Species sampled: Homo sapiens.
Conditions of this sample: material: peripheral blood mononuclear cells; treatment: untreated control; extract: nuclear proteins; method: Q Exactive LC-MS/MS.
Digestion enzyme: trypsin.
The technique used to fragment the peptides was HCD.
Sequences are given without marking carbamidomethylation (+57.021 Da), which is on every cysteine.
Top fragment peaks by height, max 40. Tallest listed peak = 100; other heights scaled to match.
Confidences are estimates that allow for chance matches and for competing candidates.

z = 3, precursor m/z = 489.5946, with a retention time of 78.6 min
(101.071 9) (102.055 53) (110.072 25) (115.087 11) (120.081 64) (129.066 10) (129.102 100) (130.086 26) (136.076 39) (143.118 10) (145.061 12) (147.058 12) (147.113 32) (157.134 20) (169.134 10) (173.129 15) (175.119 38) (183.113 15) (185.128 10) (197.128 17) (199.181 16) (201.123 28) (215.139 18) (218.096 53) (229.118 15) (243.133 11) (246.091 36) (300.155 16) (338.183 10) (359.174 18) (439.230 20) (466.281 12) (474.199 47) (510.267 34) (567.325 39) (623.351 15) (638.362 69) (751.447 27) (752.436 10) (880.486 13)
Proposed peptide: [Carbamyl]-MALDIEIATYRK [near certain]
PTMs: carbamylation on the N-terminus; Chemical formula: C64H107N17O20S; Share of listed intensity explained: 67%; Cleavages seen: 9 of 11; Measured neutral mass: 1465.762 Da
What each peak is: immonium E at 102.055 | y1-H2O at 129.102 | y1-NH3 at 130.086 | immonium Y at 136.076 | a1 at 147.058 | y1 at 147.113 | int. AL-CO at 157.134 | int. AL at 185.128 | int. LD-CO at 201.123 | int. IE-CO at 215.139 | a2 at 218.096 | int. LD at 229.118 | int. IE at 243.133 | b2 at 246.091 | int. ALD at 300.155 | b3 at 359.174 | y3 at 466.281 | b4 at 474.199 | y4 at 567.325 | y5 at 638.362 | y6 at 751.447 | y7 at 880.486